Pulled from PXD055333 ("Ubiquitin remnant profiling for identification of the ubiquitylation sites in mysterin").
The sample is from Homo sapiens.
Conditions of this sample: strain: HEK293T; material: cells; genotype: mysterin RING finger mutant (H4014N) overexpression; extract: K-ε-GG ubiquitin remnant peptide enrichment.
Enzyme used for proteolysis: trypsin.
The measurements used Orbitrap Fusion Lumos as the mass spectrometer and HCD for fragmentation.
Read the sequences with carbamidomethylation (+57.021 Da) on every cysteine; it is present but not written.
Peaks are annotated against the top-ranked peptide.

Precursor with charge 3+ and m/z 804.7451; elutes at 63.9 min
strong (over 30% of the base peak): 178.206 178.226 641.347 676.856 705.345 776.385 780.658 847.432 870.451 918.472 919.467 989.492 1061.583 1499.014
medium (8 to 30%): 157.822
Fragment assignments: 705.35 [y7] | 776.39 [y8] | 847.43 [y9] | 918.47 [y10] | 989.49 [y11] | 676.86 [b13^2] | 919.47 [y10 isotope]
Peptide matches:
  DK(gg)LAQQQAAAAAAAAAAASQQGSAK 90%
PTMs: a diglycine remnant of ubiquitin on K2
Molecular formula: C98H166N34O37
Monoisotopic mass: 2411.2153 Da
Error: -0.8 ppm
Explained intensity: 42%
Bonds covered: 6 of 24
Observed mass: 2411.213 Da
Order not shown by the fragments: D1-A13, S19-K25